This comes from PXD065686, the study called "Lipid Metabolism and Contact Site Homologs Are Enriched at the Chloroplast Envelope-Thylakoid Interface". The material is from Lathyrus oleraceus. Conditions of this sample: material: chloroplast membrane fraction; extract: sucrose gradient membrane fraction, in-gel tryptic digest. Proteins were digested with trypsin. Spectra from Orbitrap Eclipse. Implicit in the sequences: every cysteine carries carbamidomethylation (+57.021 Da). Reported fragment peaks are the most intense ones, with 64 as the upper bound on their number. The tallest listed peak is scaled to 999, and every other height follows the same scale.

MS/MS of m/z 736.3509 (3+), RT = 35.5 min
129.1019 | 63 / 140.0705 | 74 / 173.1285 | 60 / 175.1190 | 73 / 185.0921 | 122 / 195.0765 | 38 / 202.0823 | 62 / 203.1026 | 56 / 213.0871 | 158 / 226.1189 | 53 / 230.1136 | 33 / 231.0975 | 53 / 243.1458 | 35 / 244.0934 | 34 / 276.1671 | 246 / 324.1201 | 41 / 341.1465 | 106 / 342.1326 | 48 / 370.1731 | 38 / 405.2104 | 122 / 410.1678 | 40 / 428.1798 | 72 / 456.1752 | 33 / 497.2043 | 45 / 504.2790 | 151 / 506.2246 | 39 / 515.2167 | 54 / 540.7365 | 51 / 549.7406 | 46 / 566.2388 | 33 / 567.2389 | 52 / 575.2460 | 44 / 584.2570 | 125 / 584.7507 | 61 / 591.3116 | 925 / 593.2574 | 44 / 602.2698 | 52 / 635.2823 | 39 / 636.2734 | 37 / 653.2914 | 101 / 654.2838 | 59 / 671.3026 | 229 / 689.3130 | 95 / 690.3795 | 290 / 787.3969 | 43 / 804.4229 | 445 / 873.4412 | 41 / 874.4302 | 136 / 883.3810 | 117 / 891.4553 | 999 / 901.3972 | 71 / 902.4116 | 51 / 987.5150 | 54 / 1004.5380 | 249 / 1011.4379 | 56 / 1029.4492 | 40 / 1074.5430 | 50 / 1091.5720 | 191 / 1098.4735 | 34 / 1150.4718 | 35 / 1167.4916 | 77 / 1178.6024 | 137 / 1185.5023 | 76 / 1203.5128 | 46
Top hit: ETENKSPDQSSLSNVSVETR
Confidence in the match: confident
PTMs: none
Chemical formula: C88H147N27O39
Calculated mass: 2206.0349 Da
Precursor mass error: -1.8 ppm
Intensity explained: 81%
Protein: Transmembrane protein (KIW84_056748, A0A9D4WZ66)
Organism: Pisum sativum
Peak labels:
129.1019 | 63 = unassigned / 140.0705 | 74 = unassigned / 173.1285 | 60 = unassigned / 175.1190 | 73 = y1 / 185.0921 | 122 = int. SP / 195.0765 | 38 = unassigned / 202.0823 | 62 = int. SN / 203.1026 | 56 = a2 / 213.0871 | 158 = b2-H2O / 226.1189 | 53 = unassigned / 230.1136 | 33 = unassigned / 231.0975 | 53 = b2 / 243.1458 | 35 = int. NK / 244.0934 | 34 = int. EN / 276.1671 | 246 = y2 / 324.1201 | 41 = unassigned / 341.1465 | 106 = int. PDQ / 342.1326 | 48 = b3-H2O / 370.1731 | 38 = unassigned / 405.2104 | 122 = y3 / 410.1678 | 40 = unassigned / 428.1798 | 72 = int. SPDQ / 456.1752 | 33 = b4-H2O / 497.2043 | 45 = unassigned / 504.2790 | 151 = y4 / 506.2246 | 39 = b9-H2O++ / 515.2167 | 54 = unassigned / 540.7365 | 51 = unassigned / 549.7406 | 46 = b10-H2O++ / 566.2388 | 33 = unassigned / 567.2389 | 52 = unassigned / 575.2460 | 44 = unassigned / 584.2570 | 125 = unassigned / 584.7507 | 61 = unassigned / 591.3116 | 925 = y5 / 593.2574 | 44 = b11-H2O++ / 602.2698 | 52 = unassigned / 635.2823 | 39 = unassigned / 636.2734 | 37 = unassigned / 653.2914 | 101 = unassigned / 654.2838 | 59 = unassigned / 671.3026 | 229 = b6-H2O / 689.3130 | 95 = b6 / 690.3795 | 290 = y6 / 787.3969 | 43 = y7-NH3 / 804.4229 | 445 = y7 / 873.4412 | 41 = y8-H2O / 874.4302 | 136 = y8-NH3 / 883.3810 | 117 = b8-H2O / 891.4553 | 999 = y8 / 901.3972 | 71 = b8 / 902.4116 | 51 = unassigned / 987.5150 | 54 = y9-NH3 / 1004.5380 | 249 = y9 / 1011.4379 | 56 = b9-H2O / 1029.4492 | 40 = b9 / 1074.5430 | 50 = y10-NH3 / 1091.5720 | 191 = y10 / 1098.4735 | 34 = b10-H2O / 1150.4718 | 35 = unassigned / 1167.4916 | 77 = unassigned / 1178.6024 | 137 = y11 / 1185.5023 | 76 = b11-H2O / 1203.5128 | 46 = b11